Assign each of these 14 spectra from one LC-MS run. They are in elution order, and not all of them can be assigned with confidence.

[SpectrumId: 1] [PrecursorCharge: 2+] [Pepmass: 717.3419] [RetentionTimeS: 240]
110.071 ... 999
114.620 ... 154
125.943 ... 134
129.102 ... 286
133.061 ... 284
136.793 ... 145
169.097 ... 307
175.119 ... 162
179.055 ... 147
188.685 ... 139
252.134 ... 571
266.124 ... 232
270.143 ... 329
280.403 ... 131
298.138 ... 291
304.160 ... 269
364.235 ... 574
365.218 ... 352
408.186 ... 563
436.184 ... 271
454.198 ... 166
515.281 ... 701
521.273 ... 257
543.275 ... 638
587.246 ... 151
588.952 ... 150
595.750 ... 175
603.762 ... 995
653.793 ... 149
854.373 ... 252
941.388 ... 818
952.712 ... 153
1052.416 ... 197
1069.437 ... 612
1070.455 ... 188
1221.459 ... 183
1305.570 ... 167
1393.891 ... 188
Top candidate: IIHQSGYSNEER picked at isotope +1
Probability: 90%
Calculated mass: 1431.6743 Da
Protein match: Guanine nucleotide-binding protein alpha-2 subunit (gpaB, P16051)
Neutral mass: 1432.669 Da (M+1 peak)
Order taken from the database: G6-E10
Fragment ions: 110.071 [imm H], 603.762 [y10++], 941.388 [y8], 1069.437 [y9], 364.235 [b3], 436.184 [QSGY internal], 304.160 [y2], 854.373 [y7], 1052.416 [y9-NH3], 175.119 [y1]

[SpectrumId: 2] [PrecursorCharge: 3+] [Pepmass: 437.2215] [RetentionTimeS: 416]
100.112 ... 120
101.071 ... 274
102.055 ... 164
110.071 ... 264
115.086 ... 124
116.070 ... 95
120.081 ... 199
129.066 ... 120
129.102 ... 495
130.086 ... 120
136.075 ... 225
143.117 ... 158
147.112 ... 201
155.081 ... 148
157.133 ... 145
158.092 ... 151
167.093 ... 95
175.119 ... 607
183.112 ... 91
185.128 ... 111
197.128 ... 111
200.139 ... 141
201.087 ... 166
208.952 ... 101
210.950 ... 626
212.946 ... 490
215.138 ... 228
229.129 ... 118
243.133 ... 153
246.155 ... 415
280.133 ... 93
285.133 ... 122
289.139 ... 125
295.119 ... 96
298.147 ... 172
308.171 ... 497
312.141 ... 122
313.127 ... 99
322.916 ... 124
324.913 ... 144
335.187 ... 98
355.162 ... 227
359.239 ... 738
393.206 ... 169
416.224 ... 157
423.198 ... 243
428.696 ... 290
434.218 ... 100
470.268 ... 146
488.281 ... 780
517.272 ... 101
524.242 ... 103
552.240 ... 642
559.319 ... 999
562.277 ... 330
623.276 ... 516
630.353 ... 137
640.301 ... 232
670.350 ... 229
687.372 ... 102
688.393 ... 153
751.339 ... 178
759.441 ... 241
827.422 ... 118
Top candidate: (+57.02)-IHDEAQAELAR
Probability: 55%
Lower-ranked matches: IH(+57.02)DEAQAELAR (20%); other (25%)
Localization is not certain.
Neutral mass: 1308.643 Da
Fragment ions (first sequence): 559.319 [y5], 488.281 [y4], 359.239 [y3], 552.240 [b4], 175.119 [y1], 623.276 [b5], 308.171 [b2], 246.155 [y2], 101.071 [imm Q], 110.071 [imm H], 423.198 [b3], 670.350 [y6-NH3], 215.138 [EL-CO internal], 751.339 [b6], 201.087 [EA internal], 102.055 [imm E], 143.117 [a1], 243.133 [EL internal], 158.092 [y1-NH3], 470.268 [y4-H2O], 157.133 [LA-CO internal], 312.141 [b5++], 229.129 [y2-NH3], 185.128 [LA internal], 524.242 [b9-NH3++], 687.372 [y6], 335.187 [y6-H2O++]

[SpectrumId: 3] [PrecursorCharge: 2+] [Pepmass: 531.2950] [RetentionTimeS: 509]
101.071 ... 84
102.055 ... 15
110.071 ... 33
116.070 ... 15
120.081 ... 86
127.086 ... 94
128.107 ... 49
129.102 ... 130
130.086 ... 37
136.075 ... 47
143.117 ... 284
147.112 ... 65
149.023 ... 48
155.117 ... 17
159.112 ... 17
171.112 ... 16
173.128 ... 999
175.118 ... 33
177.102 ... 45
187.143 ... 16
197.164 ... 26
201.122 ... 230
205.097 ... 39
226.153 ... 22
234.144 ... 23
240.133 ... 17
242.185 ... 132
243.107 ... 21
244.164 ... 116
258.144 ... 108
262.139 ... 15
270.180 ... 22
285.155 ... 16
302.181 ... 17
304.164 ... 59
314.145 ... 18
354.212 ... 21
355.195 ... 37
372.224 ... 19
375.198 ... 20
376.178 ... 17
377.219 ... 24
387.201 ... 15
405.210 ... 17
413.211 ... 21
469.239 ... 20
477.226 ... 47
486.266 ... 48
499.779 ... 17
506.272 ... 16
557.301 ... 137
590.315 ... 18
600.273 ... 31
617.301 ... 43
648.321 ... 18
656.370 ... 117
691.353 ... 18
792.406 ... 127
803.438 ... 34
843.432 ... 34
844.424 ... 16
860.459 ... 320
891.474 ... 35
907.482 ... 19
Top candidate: TVGFVANQPK picked at isotope +1
Probability: 99%
Calculated mass: 1059.5713 Da
Protein match: Propionyl-CoA carboxylase beta chain, mitochondrial (pccB, Q8T131)
Neutral mass: 1060.575 Da (M+1 peak)
Order taken from the database: T1-V2
Fragment ions: 173.128 [a2], 860.459 [y8], 143.117 [VA-CO internal], 201.122 [b2], 557.301 [y5], 129.102 [y1-H2O], 656.370 [y6], 244.164 [y2], 258.144 [b3], 120.081 [imm F], 101.071 [imm Q], 147.112 [y1], 304.164 [VGF internal], 486.266 [y4], 177.102 [GF-CO internal], 205.097 [GF internal], 355.195 [y3-NH3], 130.086 [y1-NH3], 803.438 [y7], 843.432 [y8-NH3], 377.219 [a4], 226.153 [y2-H2O], 243.107 [NQ internal], 413.211 [VANQ internal], 354.212 [y3-H2O], 375.198 [GFVA internal], 469.239 [y4-NH3], 372.224 [y3], 314.145 [ANQ internal], 240.133 [b3-H2O], 405.210 [b4], 171.112 [VA internal], 285.155 [VAN internal], 387.201 [b4-H2O]

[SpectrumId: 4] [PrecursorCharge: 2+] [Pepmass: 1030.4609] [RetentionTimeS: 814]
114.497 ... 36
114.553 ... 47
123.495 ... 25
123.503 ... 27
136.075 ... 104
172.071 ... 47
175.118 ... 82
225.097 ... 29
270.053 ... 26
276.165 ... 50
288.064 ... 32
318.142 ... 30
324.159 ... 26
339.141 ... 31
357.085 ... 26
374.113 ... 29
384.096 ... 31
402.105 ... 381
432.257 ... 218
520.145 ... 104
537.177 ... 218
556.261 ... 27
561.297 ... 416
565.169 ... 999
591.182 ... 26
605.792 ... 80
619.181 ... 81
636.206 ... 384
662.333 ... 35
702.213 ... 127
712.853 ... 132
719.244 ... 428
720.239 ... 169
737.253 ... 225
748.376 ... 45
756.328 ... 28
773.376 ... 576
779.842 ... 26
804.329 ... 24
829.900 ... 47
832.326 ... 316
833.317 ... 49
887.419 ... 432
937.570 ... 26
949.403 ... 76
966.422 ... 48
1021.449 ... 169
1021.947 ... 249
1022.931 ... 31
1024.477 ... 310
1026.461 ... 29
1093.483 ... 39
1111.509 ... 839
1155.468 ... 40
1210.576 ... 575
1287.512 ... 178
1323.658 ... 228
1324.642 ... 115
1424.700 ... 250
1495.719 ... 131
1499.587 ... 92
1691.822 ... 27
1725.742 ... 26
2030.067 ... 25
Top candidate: C(+39.99)SGNYATIVSHNPDEGVTR
Probability: 70%
Lower-ranked matches: other (30%)
Neutral mass: 2058.907 Da
Fragment ions: 565.169 [b5], 1111.509 [y10], 773.376 [y7], 1210.576 [y11], 887.419 [y8], 719.244 [b7-H2O], 561.297 [y5], 636.206 [b6], 402.105 [b4], 832.326 [b8-H2O], 1024.477 [y9], 1424.700 [y13], 1021.947 [precursor-NH3++], 1323.658 [y12], 737.253 [b7], 537.177 [a5], 432.257 [y4], 1021.449 [precursor-H2O++], 712.853 [y13++], 136.075 [imm Y], 175.118 [y1], 619.181 [b6-NH3], 605.792 [y11++], 949.403 [b9], 276.165 [y2], 833.317 [b8-NH3], 172.071 [GN internal], 829.900 [y15++], 748.376 [y14++], 662.333 [y12++], 288.064 [b3], 339.141 [SHN internal], 384.096 [b4-H2O], 374.113 [a4], 225.097 [SH internal], 556.261 [y10++], 270.053 [b3-H2O]

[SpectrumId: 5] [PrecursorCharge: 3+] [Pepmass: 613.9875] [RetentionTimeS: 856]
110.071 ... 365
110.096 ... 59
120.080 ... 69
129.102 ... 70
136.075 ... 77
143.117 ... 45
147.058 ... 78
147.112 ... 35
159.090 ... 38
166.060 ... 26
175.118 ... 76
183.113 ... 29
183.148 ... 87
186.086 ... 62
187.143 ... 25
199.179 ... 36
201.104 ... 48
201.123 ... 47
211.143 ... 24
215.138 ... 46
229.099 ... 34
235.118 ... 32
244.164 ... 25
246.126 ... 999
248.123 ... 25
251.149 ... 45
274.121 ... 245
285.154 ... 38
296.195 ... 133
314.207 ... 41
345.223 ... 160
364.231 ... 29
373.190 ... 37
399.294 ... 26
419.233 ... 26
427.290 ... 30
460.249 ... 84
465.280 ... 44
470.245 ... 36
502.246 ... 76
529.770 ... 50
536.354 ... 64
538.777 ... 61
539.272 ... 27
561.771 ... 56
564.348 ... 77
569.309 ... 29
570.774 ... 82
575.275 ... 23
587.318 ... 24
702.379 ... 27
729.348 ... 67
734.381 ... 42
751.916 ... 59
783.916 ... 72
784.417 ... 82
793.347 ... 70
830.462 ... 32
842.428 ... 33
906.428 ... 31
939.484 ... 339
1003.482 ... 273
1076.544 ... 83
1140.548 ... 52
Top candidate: (+43.01)-MVVTLIHPIAM(+15.99)DDGLR
Probability: 85%
Lower-ranked matches: other (15%)
Calculated mass: 1838.9383 Da
Neutral mass: 1838.941 Da
Order taken from the database: M1-V2, T4-L5, A10-M11, G14-L15
Fragment ions: 246.126 [a2], 110.071 [imm H], 939.484 [y9-CH4SO], 1003.482 [y9], 274.121 [b2], 345.223 [y3], 296.195 [VTL-H2O internal], 183.148 [PI-CO internal], 460.249 [y4], 1076.544 [y10-CH4SO], 784.417 [y14++ isotope], 570.774 [y10++], 147.058 [a1], 502.246 [y9++], 175.118 [y1], 783.916 [y14++], 793.347 [y7], 729.348 [y7-CH4SO], 538.777 [y10-CH4SO++], 751.916 [y14-CH4SO++], 561.771 [y10-H2O++], 1140.548 [y10], 201.123 [VT internal], 215.138 [TL internal], 251.149 [IH internal], 465.280 [TLIH internal], 734.381 [y13++], 314.207 [VTL internal], 373.190 [b3], 470.245 [y9-CH4SO++], 842.428 [y8-CH4SO], 235.118 [HP internal], 906.428 [y8], 427.290 [VTLI internal], 569.309 [b5-H2O], 364.231 [LIH internal], 183.113 [VT-H2O internal], 702.379 [y13-CH4SO++], 419.233 [b7++], 187.143 [TL-CO internal], 211.143 [PI internal], 587.318 [b5], 575.275 [y5]

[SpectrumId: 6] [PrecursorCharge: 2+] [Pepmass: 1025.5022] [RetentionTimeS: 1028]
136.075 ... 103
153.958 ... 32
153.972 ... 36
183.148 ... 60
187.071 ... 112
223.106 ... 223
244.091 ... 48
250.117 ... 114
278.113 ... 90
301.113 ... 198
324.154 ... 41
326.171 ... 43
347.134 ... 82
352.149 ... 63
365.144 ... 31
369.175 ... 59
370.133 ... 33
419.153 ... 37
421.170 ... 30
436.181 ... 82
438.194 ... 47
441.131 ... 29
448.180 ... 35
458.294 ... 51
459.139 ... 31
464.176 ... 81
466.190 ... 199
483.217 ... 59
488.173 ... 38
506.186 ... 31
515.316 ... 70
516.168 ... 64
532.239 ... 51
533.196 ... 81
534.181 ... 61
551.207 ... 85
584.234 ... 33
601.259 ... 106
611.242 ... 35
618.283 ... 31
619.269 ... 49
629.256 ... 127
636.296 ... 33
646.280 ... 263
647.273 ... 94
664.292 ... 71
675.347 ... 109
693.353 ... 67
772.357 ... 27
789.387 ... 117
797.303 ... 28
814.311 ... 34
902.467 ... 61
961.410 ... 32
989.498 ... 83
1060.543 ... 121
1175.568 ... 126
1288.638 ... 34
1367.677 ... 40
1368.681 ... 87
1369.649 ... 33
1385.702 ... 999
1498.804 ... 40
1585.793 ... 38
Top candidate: GENYSIPIDASLNC(+57.02)GPLTK picked at isotope +1
Probability: 99%
Calculated mass: 2047.9885 Da
Protein match: Branched-chain-amino-acid aminotransferase (bcaA, Q54N47)
Neutral mass: 2048.990 Da (M+1 peak)
Order taken from the database: G1-E2, P16-K19
Fragment ions: 1385.702 [y13], 646.280 [b6-H2O], 301.113 [b3], 1175.568 [y11], 1060.543 [y10], 789.387 [y7], 250.117 [NY-CO internal], 187.071 [b2], 675.347 [y6], 136.075 [imm Y], 278.113 [NY internal], 1368.681 [y13-NH3], 551.207 [b5], 989.498 [y9], 436.181 [a4], 347.134 [NYS-H2O internal], 464.176 [b4], 533.196 [b5-H2O], 664.292 [b6], 515.316 [y5], 693.353 [y13++], 902.467 [y8], 534.181 [b5-NH3], 458.294 [y4], 244.091 [EN internal], 326.171 [PID internal], 1367.677 [y13-H2O], 1288.638 [y12], 636.296 [a6], 365.144 [NYS internal], 772.357 [y7-NH3]

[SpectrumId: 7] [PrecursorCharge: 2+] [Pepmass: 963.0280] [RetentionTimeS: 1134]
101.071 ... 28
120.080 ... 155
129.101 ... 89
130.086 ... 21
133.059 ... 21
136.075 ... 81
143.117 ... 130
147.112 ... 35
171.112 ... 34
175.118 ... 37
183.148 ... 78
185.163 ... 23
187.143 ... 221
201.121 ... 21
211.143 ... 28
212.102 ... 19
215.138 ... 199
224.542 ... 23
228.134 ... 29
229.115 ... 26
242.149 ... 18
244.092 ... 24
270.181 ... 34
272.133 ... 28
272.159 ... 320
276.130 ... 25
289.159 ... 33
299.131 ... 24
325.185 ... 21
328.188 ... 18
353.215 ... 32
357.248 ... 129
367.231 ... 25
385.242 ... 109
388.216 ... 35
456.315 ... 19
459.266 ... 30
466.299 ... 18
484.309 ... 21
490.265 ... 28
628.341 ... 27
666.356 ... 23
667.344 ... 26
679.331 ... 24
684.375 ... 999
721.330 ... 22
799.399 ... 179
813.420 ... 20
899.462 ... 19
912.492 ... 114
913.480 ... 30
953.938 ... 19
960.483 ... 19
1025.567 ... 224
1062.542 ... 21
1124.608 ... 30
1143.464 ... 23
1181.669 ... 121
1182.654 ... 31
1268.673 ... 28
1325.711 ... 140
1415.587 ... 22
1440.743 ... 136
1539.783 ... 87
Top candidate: TIGIVDGSGVLLDPQGLNR picked at isotope +1
Probability: 99%
Calculated mass: 1923.0425 Da
Protein match: Glutamate dehydrogenase 2 (glud2, Q54VI3)
Neutral mass: 1924.041 Da (M+1 peak)
Order taken from the database: T1-I2, G9-V10, P14-Q15, G16-L17
Fragment ions: 684.375 [y6], 272.159 [b3], 1025.567 [y9], 187.143 [a2], 215.138 [b2], 799.399 [y7], 1325.711 [y13], 1440.743 [y14], 143.117 [IG-CO internal], 357.248 [a4], 1181.669 [y11], 912.492 [y8], 385.242 [b4], 1539.783 [y15], 175.118 [y1], 270.181 [GIV internal], 171.112 [IG internal], 289.159 [y2], 459.266 [y4], 228.134 [LN internal], 101.071 [imm Q], 272.133 [y2-NH3], 1268.673 [y12], 667.344 [y6-NH3], 367.231 [b4-H2O], 484.309 [b5], 456.315 [a5], 466.299 [b5-H2O], 328.188 [IVD internal]

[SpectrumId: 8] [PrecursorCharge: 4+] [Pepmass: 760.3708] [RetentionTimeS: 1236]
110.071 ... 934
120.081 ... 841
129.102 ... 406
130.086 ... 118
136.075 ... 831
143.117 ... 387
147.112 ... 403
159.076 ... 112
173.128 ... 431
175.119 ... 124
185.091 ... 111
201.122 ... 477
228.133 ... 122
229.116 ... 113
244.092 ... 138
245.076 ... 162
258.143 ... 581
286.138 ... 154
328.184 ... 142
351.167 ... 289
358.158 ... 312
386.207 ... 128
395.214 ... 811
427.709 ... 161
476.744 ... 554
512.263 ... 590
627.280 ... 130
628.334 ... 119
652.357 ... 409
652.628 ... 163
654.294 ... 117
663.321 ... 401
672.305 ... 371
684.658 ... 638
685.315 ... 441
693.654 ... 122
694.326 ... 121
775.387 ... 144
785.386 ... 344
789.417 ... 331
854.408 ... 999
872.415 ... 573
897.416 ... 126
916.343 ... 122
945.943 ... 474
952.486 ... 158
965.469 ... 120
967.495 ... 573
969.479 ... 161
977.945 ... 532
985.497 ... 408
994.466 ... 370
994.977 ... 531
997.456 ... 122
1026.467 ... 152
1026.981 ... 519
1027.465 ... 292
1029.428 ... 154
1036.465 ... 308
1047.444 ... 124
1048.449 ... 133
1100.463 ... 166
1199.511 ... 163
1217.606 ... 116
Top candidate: ISGYHNLSIPPSASVLHYALEC(+57.02)FEGM(+15.99)K picked at isotope +2
Probability: 99%
Calculated mass: 3035.4521 Da
Protein match: Branched-chain-amino-acid aminotransferase (bcaA, Q54N47)
Neutral mass: 3037.454 Da (M+2 peak)
Order taken from the database: I1-S2, Y4-N6, P11-Y18, E21-C22, F23-E24, G25-M26
Fragment ions: 854.408 [b8-H2O], 110.071 [imm H], 120.081 [imm F], 136.075 [imm Y], 684.658 [y18+++], 258.143 [b3], 872.415 [b8], 967.495 [b9-H2O], 977.945 [y17++], 201.122 [b2], 945.943 [y17-CH4SO++], 173.128 [a2], 985.497 [b9], 129.102 [y1-H2O], 147.112 [y1], 672.305 [b6], 994.466 [y18-CH4SO++], 785.386 [b7], 1036.465 [y9-CH4SO], 351.167 [y3], 1100.463 [y9], 427.709 [b8-H2O++], 1029.428 [y8], 1026.467 [y18++], 627.280 [y5], 916.343 [y7], 228.133 [NL internal], 130.086 [y1-NH3], 654.294 [b6-H2O], 159.076 [SA internal], 185.091 [PS internal]

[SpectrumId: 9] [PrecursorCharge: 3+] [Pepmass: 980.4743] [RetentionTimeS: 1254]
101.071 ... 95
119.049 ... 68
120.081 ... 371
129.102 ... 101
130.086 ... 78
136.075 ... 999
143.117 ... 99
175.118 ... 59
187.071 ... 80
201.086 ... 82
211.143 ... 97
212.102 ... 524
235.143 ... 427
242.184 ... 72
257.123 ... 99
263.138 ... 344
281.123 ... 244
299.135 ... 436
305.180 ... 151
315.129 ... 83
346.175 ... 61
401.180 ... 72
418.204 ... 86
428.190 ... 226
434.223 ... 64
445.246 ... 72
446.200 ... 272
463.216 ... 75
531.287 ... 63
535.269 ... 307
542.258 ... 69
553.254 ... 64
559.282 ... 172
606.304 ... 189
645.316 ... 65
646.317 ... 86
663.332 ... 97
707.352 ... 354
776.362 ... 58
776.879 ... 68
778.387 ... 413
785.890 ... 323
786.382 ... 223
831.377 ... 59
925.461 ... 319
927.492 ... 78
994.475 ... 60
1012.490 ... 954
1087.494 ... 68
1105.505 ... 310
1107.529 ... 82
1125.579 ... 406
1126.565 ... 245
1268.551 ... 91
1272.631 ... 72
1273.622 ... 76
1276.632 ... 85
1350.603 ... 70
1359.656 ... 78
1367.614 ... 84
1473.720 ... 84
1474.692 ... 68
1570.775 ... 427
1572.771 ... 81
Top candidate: YVAESIGEQQYVPNSFISFATATESAK picked at isotope +2
Probability: 95%
Calculated mass: 2936.4080 Da
Protein match: Mitochondrial genome maintenance protein mgm101 homolog (mgm101, Q8MYF0)
Neutral mass: 2938.401 Da (M+2 peak)
Order taken from the database: Y1-V2, A3-E4, S5-I6, G7-Q10, Y11-V12, S25-K27
Fragment ions: 136.075 [imm Y], 1012.490 [y10], 212.102 [PN internal], 299.135 [PNS internal], 1570.775 [y15], 235.143 [a2], 778.387 [y8], 1125.579 [y11], 120.081 [imm F], 707.352 [y7], 263.138 [b2], 785.890 [y15++], 925.461 [y9], 1105.505 [b10], 535.269 [y5], 446.200 [PNSF internal], 281.123 [PNS-H2O internal], 606.304 [y6], 559.282 [PNSFI internal], 305.180 [y3], 129.102 [y1-H2O], 257.123 [QQ internal], 663.332 [b6], 101.071 [imm Q], 646.317 [PNSFIS internal], 1473.720 [y14], 315.129 [GEQ internal], 201.086 [AE internal], 187.071 [GE internal], 1359.656 [y13], 130.086 [y1-NH3], 463.216 [b4], 1272.631 [y12], 1350.603 [b12-NH3], 1087.494 [b10-H2O], 776.879 [y15-H2O++], 645.316 [b6-H2O], 434.223 [y4], 994.475 [y10-H2O], 831.377 [b8-H2O]

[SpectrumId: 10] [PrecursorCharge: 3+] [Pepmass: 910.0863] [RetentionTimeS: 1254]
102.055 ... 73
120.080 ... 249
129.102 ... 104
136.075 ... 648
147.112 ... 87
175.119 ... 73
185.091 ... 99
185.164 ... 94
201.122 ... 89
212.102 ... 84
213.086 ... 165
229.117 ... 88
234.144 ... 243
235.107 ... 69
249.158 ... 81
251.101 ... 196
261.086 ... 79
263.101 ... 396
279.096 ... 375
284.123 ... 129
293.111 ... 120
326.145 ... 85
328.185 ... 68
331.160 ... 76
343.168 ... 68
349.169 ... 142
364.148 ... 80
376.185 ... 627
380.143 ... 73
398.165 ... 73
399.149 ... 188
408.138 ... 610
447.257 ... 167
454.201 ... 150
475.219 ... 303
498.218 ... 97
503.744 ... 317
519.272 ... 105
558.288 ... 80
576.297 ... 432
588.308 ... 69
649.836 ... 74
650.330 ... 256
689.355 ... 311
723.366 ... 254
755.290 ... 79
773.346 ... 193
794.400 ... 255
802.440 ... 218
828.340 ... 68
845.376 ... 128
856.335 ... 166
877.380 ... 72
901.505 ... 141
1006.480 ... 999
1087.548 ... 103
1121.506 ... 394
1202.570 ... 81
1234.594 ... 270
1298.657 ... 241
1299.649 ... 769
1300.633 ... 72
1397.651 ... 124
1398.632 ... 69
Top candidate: FDLVTADDPNNQYLDPDAFGGIDSK picked at isotope +1
Probability: 98%
Calculated mass: 2726.2348 Da
Protein match: Phospholipase B-like protein A (plbA, Q550U9)
Neutral mass: 2727.237 Da (M+1 peak)
Order taken from the database: F1-D2, V4-T5, A6-Q12, P16-D17, F19-G20, G21-I22
Fragment ions: 1006.480 [y10], 136.075 [imm Y], 376.185 [b3], 576.297 [b5], 263.101 [b2], 1121.506 [y11], 503.744 [y10++], 1234.594 [y12], 794.400 [y8], 723.366 [y7], 120.080 [imm F], 234.144 [y2], 399.149 [ADDP internal], 213.086 [DP internal], 454.201 [PNNQ internal], 349.169 [y3], 284.123 [PDA internal], 1397.651 [y13], 519.272 [y5], 129.102 [y1-H2O], 185.091 [DP-CO internal], 201.122 [VT internal], 229.117 [DL internal], 147.112 [y1], 326.145 [PNN internal], 212.102 [PN internal], 558.288 [b5-H2O], 331.160 [y3-H2O], 235.107 [a2], 328.185 [DLV internal]

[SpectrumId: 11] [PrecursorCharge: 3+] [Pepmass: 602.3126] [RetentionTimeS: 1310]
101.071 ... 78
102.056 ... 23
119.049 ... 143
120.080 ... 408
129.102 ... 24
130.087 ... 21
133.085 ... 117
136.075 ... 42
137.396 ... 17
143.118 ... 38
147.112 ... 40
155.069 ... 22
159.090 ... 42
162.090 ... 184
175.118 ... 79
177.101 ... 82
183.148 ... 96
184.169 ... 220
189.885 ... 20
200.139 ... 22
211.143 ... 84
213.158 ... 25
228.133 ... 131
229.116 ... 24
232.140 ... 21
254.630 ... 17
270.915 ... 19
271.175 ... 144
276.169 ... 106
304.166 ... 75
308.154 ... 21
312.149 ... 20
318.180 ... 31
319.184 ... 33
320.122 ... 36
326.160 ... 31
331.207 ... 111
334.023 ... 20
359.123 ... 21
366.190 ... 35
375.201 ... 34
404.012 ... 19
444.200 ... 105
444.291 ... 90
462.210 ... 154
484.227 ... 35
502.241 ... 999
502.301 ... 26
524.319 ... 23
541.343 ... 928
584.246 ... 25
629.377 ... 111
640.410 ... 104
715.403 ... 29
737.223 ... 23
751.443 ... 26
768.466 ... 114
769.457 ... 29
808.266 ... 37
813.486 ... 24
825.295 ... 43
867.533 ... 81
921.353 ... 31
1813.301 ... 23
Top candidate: N(+0.98)GFFNDEIVQVPIVGR
Probability: 85%
Lower-ranked matches: other (15%)
Calculated mass: 1803.9155 Da
Protein match: Probable acetyl-CoA acetyltransferase (DDB_G0271544, Q86AD9)
Neutral mass: 1803.916 Da
Order taken from the database: N1-F3, F4-E7
Fragment ions: 541.343 [y5], 120.080 [imm F], 271.175 [y5++], 768.466 [y7], 331.207 [y3], 640.410 [y6], 444.291 [y4], 867.533 [y8], 175.118 [y1], 101.071 [imm Q], 825.295 [b7], 808.266 [b7-NH3], 320.122 [b3], 921.353 [b8-NH3], 751.443 [y7-NH3], 102.056 [imm E], 524.319 [y5-NH3], 232.140 [y2]

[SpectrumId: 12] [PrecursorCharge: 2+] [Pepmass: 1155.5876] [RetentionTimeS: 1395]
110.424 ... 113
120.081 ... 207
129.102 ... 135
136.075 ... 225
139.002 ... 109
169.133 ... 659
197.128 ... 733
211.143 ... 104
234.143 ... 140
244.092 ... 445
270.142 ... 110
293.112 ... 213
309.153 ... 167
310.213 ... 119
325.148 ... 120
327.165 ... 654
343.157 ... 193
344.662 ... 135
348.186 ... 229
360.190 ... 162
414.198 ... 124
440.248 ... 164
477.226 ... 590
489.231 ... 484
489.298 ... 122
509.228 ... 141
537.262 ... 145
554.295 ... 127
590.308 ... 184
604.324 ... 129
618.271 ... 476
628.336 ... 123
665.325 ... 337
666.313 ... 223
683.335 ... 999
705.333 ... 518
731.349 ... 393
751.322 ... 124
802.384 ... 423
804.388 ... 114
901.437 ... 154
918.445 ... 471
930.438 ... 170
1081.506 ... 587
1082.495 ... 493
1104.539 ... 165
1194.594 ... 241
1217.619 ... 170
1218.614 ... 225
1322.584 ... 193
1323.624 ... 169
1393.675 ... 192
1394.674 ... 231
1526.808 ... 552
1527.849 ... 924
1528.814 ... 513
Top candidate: LAPVYEELAQ(+0.98)LYNVDIENSK picked at isotope +1
Probability: 50%
Lower-ranked matches: LAPVYEELAQLYNVDIENSK picked at isotope +2 (40%)
The 1 Da shift has two readings: isotope or deamidation.
Protein match: Thioredoxin domain-containing protein (DDB_G0293378, Q54BW3)
Neutral mass: 2309.161 Da (M+1 peak)
Fragment ions (first sequence): 477.226 [y4], 1081.506 [y9], 705.333 [y6], 489.231 [PVYE internal], 618.271 [PVYEE internal], 918.445 [y8], 802.384 [b7], 1194.594 [y10], 1394.674 [y12], 348.186 [y3], 136.075 [imm Y], 590.308 [y5], 1323.624 [y11], 360.190 [PVY internal], 234.143 [y2], 129.102 [y1-H2O]

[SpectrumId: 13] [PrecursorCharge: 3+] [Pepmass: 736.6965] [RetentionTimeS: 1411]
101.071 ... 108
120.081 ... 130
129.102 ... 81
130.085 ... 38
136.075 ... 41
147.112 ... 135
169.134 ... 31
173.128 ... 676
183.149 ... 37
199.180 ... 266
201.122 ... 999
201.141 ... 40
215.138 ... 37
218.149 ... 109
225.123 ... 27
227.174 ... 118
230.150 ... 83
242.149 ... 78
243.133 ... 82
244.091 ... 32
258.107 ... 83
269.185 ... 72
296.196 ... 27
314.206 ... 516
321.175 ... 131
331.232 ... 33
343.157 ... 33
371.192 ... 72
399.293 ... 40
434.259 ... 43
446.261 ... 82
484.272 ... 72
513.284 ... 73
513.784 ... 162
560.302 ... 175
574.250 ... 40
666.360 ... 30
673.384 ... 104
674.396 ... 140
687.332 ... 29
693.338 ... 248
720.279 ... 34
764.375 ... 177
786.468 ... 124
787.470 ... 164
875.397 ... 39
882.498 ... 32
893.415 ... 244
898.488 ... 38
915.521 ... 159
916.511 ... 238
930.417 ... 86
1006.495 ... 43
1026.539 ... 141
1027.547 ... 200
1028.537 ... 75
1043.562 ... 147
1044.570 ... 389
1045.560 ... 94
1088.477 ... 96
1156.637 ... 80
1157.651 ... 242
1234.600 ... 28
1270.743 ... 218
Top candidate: ASPISM(+15.99)ELQDLIEAGSDISSK picked at isotope +1
Probability: 90%
Calculated mass: 2206.0675 Da
Protein match: Elongation factor 2 (efbA, P15112)
Neutral mass: 2207.068 Da (M+1 peak)
Order taken from the database: A1-Q9, G15-D17
Fragment ions: 693.338 [y7], 893.415 [y9], 764.375 [y8], 147.112 [y1], 321.175 [y3], 101.071 [imm Q], 1088.477 [b10], 129.102 [y1-H2O], 434.259 [y4], 1006.495 [y10], 130.085 [y1-NH3], 1234.600 [y12]

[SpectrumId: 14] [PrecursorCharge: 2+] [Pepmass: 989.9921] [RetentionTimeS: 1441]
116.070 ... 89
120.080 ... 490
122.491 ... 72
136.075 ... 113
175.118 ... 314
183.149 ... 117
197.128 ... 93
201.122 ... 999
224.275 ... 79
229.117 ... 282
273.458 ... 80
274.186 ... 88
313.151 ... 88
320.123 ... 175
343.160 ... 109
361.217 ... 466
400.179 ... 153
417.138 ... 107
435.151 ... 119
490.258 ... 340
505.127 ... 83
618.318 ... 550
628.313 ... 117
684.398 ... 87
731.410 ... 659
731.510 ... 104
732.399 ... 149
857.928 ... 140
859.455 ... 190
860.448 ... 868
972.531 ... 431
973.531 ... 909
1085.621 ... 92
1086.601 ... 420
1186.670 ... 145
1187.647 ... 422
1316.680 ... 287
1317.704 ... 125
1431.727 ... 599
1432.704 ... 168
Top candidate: DINGFDETLLQ(+0.98)LQESVR picked at isotope +1
Probability: 90%
Calculated mass: 1976.9691 Da
Protein match: Isovaleryl-CoA dehydrogenase, mitochondrial (ivdA, Q54W88)
Neutral mass: 1977.970 Da (M+1 peak)
Order taken from the database: D1-I2
Fragment ions: 201.122 [a2], 973.531 [y8], 860.448 [y7], 731.410 [y6], 1431.727 [y12], 618.318 [y5], 120.080 [imm F], 361.217 [y3], 1187.647 [y10], 1086.601 [y9], 490.258 [y4], 175.118 [y1], 1316.680 [y11], 229.117 [b2], 320.123 [GFD internal], 400.179 [b4], 343.160 [b3], 274.186 [y2]

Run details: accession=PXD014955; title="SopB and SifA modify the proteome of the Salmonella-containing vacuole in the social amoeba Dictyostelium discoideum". The study covers Dictyostelium discoideum and Salmonella enterica subsp. enterica serovar Typhimurium str. 14028S. Sample conditions: fraction: gel slice 6. Peptides were generated by digestion with trypsin. Spectra were recorded on Q Exactive using HCD fragmentation.